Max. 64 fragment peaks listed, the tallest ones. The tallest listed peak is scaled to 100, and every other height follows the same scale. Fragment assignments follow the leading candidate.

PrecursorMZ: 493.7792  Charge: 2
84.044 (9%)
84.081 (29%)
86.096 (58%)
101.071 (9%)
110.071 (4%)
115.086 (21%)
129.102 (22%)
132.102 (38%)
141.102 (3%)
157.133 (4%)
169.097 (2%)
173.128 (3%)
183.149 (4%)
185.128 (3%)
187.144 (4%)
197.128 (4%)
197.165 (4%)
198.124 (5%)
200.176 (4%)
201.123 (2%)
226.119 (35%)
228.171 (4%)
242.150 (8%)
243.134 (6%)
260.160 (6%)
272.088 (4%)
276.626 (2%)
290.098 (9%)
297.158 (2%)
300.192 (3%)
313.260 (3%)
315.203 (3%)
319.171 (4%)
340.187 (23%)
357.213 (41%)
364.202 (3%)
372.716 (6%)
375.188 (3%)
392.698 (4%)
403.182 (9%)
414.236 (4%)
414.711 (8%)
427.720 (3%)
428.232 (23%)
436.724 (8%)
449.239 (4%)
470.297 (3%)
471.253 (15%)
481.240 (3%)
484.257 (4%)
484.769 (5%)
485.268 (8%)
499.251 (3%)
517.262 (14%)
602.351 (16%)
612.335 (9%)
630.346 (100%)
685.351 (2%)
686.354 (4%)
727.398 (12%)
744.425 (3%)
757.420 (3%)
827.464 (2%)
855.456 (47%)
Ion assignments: {"y(1) +I": 132.102, "y(2) +Q": 260.160, "y(3) +P": 357.213, "y(4) +L": 470.297, "b(2) +KV": 228.171, "b(3) +S": 315.203, "b(5) +SD": 517.262, "b(6) +L": 630.346, "b(7) +P": 727.398, "b(7)(2+)": 364.202, "b(8) +Q": 855.456, "b(8)(2+)": 428.232, "y(2)-18": 242.150, "y(2)-17": 243.134, "y(3)-17": 340.187, "b(5)-18": 499.251, "b(6)-18": 612.335, "a(2)": 200.176, "a(6)": 602.351, "a(8)": 827.464, "precursor-18(2+)": 484.769, "precursor-17(2+)": 485.268, "int PQ-28": 198.124, "int PQ": 226.119, "int SSD-18": 272.088, "int SSD": 290.098, "int SSDL": 403.182, "immonium Q-17": 84.044, "immonium K-17": 84.081, "immonium L/I": 86.096, "immonium Q": 101.071}
Peptide call: KVSSDLPQI
Probability correct: 99%
Modifications: none
Chemical formula: C43H75N11O15
Calculated monoisotopic mass: 985.5444 Da
Intensity explained: 76%
Precursor neutral mass: 985.544 Da

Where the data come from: Species sampled: Homo sapiens. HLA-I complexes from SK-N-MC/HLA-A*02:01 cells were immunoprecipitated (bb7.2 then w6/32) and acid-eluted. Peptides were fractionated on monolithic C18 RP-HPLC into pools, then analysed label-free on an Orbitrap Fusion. Conditions of this sample: run type: fraction series; strain: SK-N-MC expressing HLA-A*02:01; material: cells; health: Ewing sarcoma; treatment: interferon gamma; dose: 100 IU/mL; time: 24 h; extract: HLA class I peptides (bb7.2 immunoprecipitation); fraction: 9. Keep in mind that nobody digested this sample with a protease before measuring it. For these measurements the instrument was Orbitrap Fusion and fragmentation was done by HCD.